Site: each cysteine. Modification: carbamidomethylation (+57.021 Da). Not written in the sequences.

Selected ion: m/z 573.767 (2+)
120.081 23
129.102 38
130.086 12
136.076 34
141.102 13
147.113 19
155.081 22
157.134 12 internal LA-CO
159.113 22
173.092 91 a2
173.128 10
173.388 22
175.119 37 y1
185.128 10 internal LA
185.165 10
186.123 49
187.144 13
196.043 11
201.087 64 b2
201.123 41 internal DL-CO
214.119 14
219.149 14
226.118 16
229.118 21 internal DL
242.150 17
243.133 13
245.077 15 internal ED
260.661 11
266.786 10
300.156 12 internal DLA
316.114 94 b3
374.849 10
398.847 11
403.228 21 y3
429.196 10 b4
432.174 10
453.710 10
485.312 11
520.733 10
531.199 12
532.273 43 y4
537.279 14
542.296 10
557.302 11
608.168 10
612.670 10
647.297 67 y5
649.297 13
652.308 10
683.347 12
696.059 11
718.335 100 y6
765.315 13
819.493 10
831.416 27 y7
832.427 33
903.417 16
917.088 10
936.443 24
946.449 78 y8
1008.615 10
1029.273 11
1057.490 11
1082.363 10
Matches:
1. AEDLADEVER	almost certain
Elemental formula: C46H75N13O21; Calculated mass: 1145.5200 Da; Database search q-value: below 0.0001; Neutral mass: 1145.519 Da; Order not shown by the fragments: A1-E2, V8-E9

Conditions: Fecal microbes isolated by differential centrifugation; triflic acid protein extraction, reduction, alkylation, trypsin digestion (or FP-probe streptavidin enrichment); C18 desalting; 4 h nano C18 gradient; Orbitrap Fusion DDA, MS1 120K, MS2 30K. Recorded for this sample: organism: human gut microbiota; material: fecal microbes (stool). The digestion used trypsin. The mass spectrometer used was Orbitrap Fusion, with HCD as the fragmentation method.